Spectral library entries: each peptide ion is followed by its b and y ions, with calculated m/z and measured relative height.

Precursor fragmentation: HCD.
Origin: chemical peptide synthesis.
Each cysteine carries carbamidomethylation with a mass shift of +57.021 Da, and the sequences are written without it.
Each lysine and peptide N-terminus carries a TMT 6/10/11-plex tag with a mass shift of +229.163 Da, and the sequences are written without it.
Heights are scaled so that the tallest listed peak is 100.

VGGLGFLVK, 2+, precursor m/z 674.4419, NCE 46
329.239 60 b1
376.276 100 y1
386.260 40 b2
443.282 79 b3
475.344 48 y2
556.366 43 b4
588.428 28 y3
613.387 94 b5
735.497 9 y4
760.456 77 b6
792.518 17 y5
873.540 28 b7
905.602 4 y6
962.624 4 y7
972.608 7 b8
1019.645 10 y8

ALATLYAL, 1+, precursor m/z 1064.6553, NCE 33
301.207 38 b1
366.202 1 y3
414.291 51 b2
485.328 64 b3
586.376 100 b4
699.460 77 b5
862.524 46 b6
933.561 22 b7

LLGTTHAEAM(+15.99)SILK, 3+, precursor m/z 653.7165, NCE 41
343.254 33 b1
376.276 86 y1
426.761 51 b6 2+
456.338 20 b2
462.279 31 b7 2+
489.360 65 y2
513.360 19 b3
526.801 37 b8 2+
562.319 19 b9 2+
602.444 22 y3
614.407 47 b4
635.837 2 b10 2+
689.476 35 y4
715.455 100 b5
836.511 2 y5
852.514 8 b6
907.548 2 y6
923.551 4 b7
1036.591 1 y7
1052.594 2 b8
1107.628 1 y8

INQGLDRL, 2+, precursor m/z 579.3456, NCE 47
132.102 23 y1
288.203 100 y2
343.254 50 b1
403.230 9 y3
457.297 70 b2
573.336 13 y5
585.356 32 b3
642.377 75 b4
755.461 10 b5
815.437 37 y7
870.488 35 b6

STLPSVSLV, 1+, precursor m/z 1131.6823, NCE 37
231.170 1 y2
317.202 26 b1
417.271 5 y4
418.250 100 b2
531.334 68 b3
601.356 3 y6
628.387 4 b4
715.419 22 b5
814.487 7 b6
901.519 8 b7
1014.603 1 b8

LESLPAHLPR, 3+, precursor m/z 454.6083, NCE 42
175.119 60 y1
261.661 33 y4 2+
272.172 53 y2
297.180 5 y5 2+
343.254 95 b1
345.706 4 y6 2+
385.256 38 y3
472.297 100 b2
522.315 37 y4
559.329 95 b3
593.352 32 y5
594.353 10 b9 2+
672.413 28 b4
690.405 43 y6
840.503 3 b6

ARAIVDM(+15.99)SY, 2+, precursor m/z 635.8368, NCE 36
182.081 11 y1
269.113 12 y2
321.218 3 b4 2+
370.753 4 b5 2+
428.266 100 b6 2+
457.308 2 b2
501.784 6 b7 2+
528.346 1 b3
545.300 2 b8 2+
641.430 3 b4
740.498 4 b5
855.525 19 b6
1002.560 1 b7

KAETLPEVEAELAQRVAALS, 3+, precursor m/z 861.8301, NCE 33
219.134 13 y2
290.171 3 y3
329.736 3 b2 2+
394.258 19 b3 2+
444.781 52 b4 2+
501.323 100 b5 2+
549.850 11 b6 2+
587.428 4 b1
614.371 76 b7 2+
616.378 8 y6
658.465 1 b2
663.905 37 b8 2+
728.427 53 b9 2+
744.436 13 y7
763.945 29 b10 2+
787.508 7 b3
791.925 3 y15 2+
815.473 32 y8
828.466 41 b11 2+
885.008 11 b12 2+
888.555 19 b4
920.527 4 b13 2+
928.557 23 y9
1001.640 35 b5
1057.600 19 y10
1062.607 3 b15 2+
1112.141 5 b16 2+
1128.637 24 y11
1147.660 7 b17 2+
1183.178 13 b18 2+
1227.735 5 b7
1257.680 21 y12
1356.748 11 y13
1485.791 4 y14
1582.844 17 y15

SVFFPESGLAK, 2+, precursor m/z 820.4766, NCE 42
317.202 90 b1
376.276 39 y1
416.271 100 b2
447.313 34 y2
560.397 9 y3
563.339 93 b3
617.418 14 y4
704.450 23 y5
710.407 33 b4
807.460 1 b5
833.493 6 y6
930.546 42 y7
936.503 4 b6
1023.535 2 b7
1077.614 7 y8
1080.556 3 b8
1193.640 2 b9
1224.683 3 y9
1264.677 1 b10

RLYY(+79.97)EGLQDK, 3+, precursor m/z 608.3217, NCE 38
193.639 22 b1 2+
246.155 4 y2 2+
250.181 9 b2 2+
310.184 5 y3 2+
331.713 35 b3 2+
376.276 100 y1
386.271 16 b1
453.228 25 b4 2+
491.303 79 y2
499.355 4 b2
517.749 31 b5 2+
546.260 51 b6 2+
602.802 15 b7 2+
619.361 66 y3
662.419 6 b3
666.831 10 b8 2+
724.345 11 b9 2+
732.445 7 y4
789.467 13 y5
905.448 1 b4
918.509 3 y6
1034.491 4 b5
1091.512 9 b6
1161.539 2 y7
1204.596 4 b7
1332.655 1 b8

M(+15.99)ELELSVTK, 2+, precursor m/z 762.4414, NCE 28
376.276 100 y1
377.206 40 b1
477.323 90 y2
506.248 42 b2
576.392 37 y3
619.332 33 b3
663.424 88 y4
748.375 62 b4
776.508 90 y5
861.459 27 b5
905.551 45 y6
948.491 16 b6
1018.635 42 y7
1047.559 11 b7
1147.677 33 y8

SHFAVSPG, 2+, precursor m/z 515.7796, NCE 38
173.092 100 y2
260.124 20 y3
317.202 7 b1
336.687 42 b4 2+
386.221 4 b5 2+
429.737 3 b6 2+
454.261 78 b2
601.330 32 b3
672.367 53 b4
771.435 18 b5
858.467 6 b6

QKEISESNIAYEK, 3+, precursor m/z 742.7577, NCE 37
334.694 2 y3 2+
358.229 6 b1
376.276 29 y1
422.768 25 b3 2+
479.310 13 b4 2+
505.318 25 y2
522.826 14 b5 2+
587.348 24 b6 2+
630.864 27 b7 2+
668.382 33 y3
687.885 100 b8 2+
739.419 52 y4
744.427 26 b9 2+
779.946 17 b10 2+
844.529 7 b3
852.503 7 y5
861.477 4 b11 2+
925.999 3 b12 2+
935.022 4 y12 2+
957.613 3 b4
966.546 5 y6
1053.578 6 y7
1173.688 4 b6
1182.620 2 y8
1260.720 2 b7
1269.652 5 y9
1374.763 9 b8
1487.847 2 b9
1511.779 2 y11

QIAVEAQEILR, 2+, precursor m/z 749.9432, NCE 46
175.119 77 y1
288.203 11 y2
358.229 100 b1
401.287 19 y3
471.313 45 b2
530.330 4 y4
542.350 74 b3
641.418 41 b4
658.388 3 y5
729.425 18 y6
770.461 45 b5
841.498 14 b6
957.536 3 y8
969.557 6 b7
1028.573 7 y9
1098.599 2 b8
1141.658 5 y10